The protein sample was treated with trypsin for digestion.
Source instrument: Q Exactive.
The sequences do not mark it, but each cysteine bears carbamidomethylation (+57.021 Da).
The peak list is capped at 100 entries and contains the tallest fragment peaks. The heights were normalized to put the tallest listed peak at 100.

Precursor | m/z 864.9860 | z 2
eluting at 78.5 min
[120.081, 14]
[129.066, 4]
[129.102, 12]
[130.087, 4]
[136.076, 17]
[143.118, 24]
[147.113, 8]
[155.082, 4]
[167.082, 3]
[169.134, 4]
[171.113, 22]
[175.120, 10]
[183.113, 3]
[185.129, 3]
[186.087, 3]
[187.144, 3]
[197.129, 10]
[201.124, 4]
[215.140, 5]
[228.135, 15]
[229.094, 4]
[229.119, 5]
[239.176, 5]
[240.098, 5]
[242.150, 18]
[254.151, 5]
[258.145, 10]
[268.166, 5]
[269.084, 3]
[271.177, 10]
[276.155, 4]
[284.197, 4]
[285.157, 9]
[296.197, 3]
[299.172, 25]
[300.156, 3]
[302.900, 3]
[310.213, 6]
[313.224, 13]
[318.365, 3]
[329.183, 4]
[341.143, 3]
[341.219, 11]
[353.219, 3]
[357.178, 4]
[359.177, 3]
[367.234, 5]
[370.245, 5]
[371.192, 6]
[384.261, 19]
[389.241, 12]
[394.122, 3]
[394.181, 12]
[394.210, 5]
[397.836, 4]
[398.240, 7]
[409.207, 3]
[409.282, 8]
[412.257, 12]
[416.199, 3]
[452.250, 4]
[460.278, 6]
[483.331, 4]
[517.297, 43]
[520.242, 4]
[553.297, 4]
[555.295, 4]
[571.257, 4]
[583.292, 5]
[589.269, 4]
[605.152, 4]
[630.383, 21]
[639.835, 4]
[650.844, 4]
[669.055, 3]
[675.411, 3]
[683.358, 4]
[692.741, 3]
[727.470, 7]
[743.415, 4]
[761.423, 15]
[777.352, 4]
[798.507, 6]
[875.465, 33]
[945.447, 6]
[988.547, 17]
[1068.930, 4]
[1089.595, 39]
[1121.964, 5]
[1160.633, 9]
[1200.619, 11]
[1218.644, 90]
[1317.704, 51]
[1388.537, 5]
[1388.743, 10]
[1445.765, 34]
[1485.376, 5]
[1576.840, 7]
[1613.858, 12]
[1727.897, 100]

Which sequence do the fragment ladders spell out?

Neutral mass 1727.957 Da (precursor m/z 864.9860, 2+).

y-ion series, C-terminus onward, starting at 19.018 (water plus a proton):
y1 147.113: +128.095 = K
y2 276.155: +129.042 = E
y3 389.241: +113.086 = L/I
y4 460.278: +71.037 = A
y5 517.297: +57.019 = G
y6 630.383: +113.086 = L/I
y7 761.423: +131.040 = M
y8 875.465: +114.042 = N
y9 988.547: +113.082 = L/I
y10 1089.595: +101.048 = T
y11 1218.644: +129.049 = E
y12 1317.704: +99.060 = V
y13 1388.743: +71.039 = A
y14 1445.765: +57.022 = G
Remainder from the last y ion to MH+: 283.20 = an open gap

b ladder (N-terminus first), start = proton (1.007):
b2 171.113: +170.106 = tentatively A + V, or G + L/I, order unknown
b3 284.197: +113.084 = L/I
b4 341.219: +57.022 = G
b5 412.257: +71.038 = A

Partial sequence: <gap 170.106>LGAVETLNMLGALEK. I and L are not distinguished.

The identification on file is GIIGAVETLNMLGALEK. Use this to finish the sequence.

GI weighs 170.106, for the gap of 170.106.
Its calculated mass is 1727.949 Da, and the precursor gives 1727.957.

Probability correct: 99%
Marked peaks:
int. GA 129.066
y1-H2O 129.102
y1-NH3 130.087
a2 143.118
y1 147.113
b2 171.113
int. AL 185.129
int. TL-CO 187.144
int. TL-H2O 197.129
int. VE-CO 201.124
int. TL 215.140
int. LN 228.135
int. VE 229.119
int. IGA 242.150
y2-H2O 258.145
y2 276.155
b3 284.197
int. AVE 300.156
a4 313.224
int. TLN 329.183
b4 341.219
int. GAVE 357.178
int. LNM 359.177
int. GALE 371.192
a5 384.261
y3 389.241
b5 412.257
int. NMLG 416.199
y4 460.278
y5 517.297
y6 630.383
y12-NH3 2+ 650.844
y7-H2O 743.415
y7 761.423
y8 875.465
y9 988.547
y10 1089.595
y11-H2O 1200.619
y11 1218.644
y12 1317.704
y13 1388.743
y14 1445.765